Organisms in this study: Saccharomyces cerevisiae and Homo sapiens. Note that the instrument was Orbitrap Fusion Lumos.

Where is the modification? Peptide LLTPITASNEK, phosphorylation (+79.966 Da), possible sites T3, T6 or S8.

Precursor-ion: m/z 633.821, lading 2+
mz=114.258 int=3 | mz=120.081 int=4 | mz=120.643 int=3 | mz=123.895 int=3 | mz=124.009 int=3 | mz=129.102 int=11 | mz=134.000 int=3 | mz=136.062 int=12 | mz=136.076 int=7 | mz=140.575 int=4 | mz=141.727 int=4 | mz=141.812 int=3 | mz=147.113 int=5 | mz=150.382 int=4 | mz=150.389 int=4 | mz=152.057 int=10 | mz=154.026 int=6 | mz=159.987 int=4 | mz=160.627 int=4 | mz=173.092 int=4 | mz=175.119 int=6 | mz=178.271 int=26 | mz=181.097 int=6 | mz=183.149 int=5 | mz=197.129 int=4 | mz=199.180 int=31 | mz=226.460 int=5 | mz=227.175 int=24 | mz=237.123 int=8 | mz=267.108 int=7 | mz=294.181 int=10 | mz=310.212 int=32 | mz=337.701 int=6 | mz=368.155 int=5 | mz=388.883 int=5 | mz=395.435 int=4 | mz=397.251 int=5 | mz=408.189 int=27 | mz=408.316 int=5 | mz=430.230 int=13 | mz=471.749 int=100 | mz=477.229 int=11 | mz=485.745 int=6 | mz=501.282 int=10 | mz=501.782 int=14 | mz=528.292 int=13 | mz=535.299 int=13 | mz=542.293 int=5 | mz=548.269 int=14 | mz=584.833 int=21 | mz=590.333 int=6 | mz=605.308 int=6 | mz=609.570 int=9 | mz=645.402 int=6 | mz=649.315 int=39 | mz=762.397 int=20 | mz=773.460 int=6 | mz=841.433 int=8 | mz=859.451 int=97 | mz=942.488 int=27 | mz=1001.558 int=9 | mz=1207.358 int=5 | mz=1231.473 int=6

Fits T3, not T6: b3 at 408.189, y6 at 649.315 and y7 at 762.397. The ions b3 at 408.189, y6 at 649.315 and y7 at 762.397 fit T3 and not S8. The site is T3: LLT(+79.97)PITASNEK.

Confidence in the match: 99%
Fragment annotation:
129.102 y1-H2O
147.113 y1
173.092 internal TA
199.180 a2
227.175 b2
310.212 b3-H3PO4
408.189 b3
430.230 y8^2+
471.749 y9-H3PO4^2+
477.229 y4
528.292 y10-H3PO4^2+
548.269 y5
584.833 precursor-H3PO4^2+
649.315 y6
762.397 y7
841.433 y8-H2O
859.451 y8
942.488 y9-H3PO4